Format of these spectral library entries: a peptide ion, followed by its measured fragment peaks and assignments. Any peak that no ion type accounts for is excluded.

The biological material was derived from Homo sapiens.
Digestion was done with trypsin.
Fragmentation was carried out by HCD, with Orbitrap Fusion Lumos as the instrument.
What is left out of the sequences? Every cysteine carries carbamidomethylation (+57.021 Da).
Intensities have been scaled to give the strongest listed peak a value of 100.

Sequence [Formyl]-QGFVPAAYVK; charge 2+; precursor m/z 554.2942
120.081	85	immonium F
129.102	25	y1-H2O
130.086	8	y1-NH3
136.076	52	immonium Y
147.113	20	y1
157.061	9	b1
214.082	37	b2
240.134	16	internal-PAA
246.180	8	y2
324.690	11	y6++
333.157	27	a3
361.151	36	b3
391.235	23	y3-H2O
403.199	22	internal-PAAY
409.244	8	y3
442.207	7	b4-H2O
480.283	7	y4
502.267	17	internal-PAAYV
545.287	17	prec-H2O++
551.317	7	y5
648.373	100	y6
681.341	7	b7-H2O
747.441	28	y7
Est. probability: 0.90